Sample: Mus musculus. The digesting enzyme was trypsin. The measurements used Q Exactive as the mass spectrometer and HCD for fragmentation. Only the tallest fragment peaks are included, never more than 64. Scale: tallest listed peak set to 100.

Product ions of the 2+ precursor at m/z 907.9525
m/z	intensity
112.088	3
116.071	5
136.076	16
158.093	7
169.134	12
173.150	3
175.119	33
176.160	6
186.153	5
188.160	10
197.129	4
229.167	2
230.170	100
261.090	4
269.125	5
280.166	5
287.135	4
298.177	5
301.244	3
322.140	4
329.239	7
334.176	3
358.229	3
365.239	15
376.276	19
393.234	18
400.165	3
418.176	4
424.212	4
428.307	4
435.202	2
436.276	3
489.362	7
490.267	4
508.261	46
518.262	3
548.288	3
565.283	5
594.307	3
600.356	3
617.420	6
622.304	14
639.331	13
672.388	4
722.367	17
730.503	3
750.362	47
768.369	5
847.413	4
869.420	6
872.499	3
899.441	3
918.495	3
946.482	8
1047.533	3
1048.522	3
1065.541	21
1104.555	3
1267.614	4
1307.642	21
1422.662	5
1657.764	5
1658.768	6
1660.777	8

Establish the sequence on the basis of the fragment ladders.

The neutral mass calculated from the precursor m/z 907.9525 and charge 2+ is 1813.890 Da.

y ions in order from the C-terminus, measured from water plus a proton (19.018):
y1 175.119: +156.101 = R
y3 435.202: +260.083 = a gap that may be E + M (this step gives no order)
y4 548.288: +113.086 = L/I
y6 768.369: +220.081 = a gap that may be G + Y (this step gives no order)
y7 869.420: +101.051 = T
y9 1065.541: +196.121 = a gap that may be P + V (this step gives no order)
y(n) 1307.642: +242.101 = a gap that may be N + Q (this step gives no order)
y(n) 1422.662: +115.020 = D
Remaining mass between the last y ion and MH+: 392.24 = Y with the terminal +229.16

b ions: N-terminus first, starting mass one proton (1.007):
b1 393.234: +392.227 = Y with the terminal +229.16
b2 508.261: +115.027 = D
b3 565.283: +57.022 = G
b4 622.304: +57.021 = G
b5 750.362: +128.058 = Q
b6 847.413: +97.051 = P
b7 946.482: +99.069 = V
b8 1047.533: +101.051 = T
b9 1104.555: +57.022 = G
b10 1267.614: +163.059 = Y

From these steps alone: [TMT6plex]-YDGGQPVTGYL[260.083]R. L = Leu or Ile.

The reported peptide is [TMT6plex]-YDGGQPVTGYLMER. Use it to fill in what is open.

The gap of 260.083 is ME, calculated 260.083.
The whole peptide comes to 1813.887 Da, against 1813.890 measured.

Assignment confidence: almost certain, 99%
Interpreted peaks:
whole tag: 230.170
b5: 750.362
b2: 508.261
y1: 175.119
y9: 1065.541
y12: 1307.642
b1: 393.234
a5: 722.367
immonium Y: 136.076
a1: 365.239
b4: 622.304
internal PV-28: 169.134
b7: 946.482
y1-17: 158.093
y7: 869.420
y6: 768.369
b3: 565.283
y13: 1422.662
internal PVT-18: 280.166
internal PVT: 298.177
internal PV: 197.129
b10: 1267.614
y2-17: 287.135
y3-17: 418.176
internal ME: 261.090
internal TGY: 322.140
b6: 847.413
b9: 1104.555
immonium R-17: 112.088
a7: 918.495
a4: 594.307
y4: 548.288
precursor-17^2: 899.441
internal PVTGY: 518.262
internal GYL: 334.176
y9-17: 1048.522
b8: 1047.533
y3: 435.202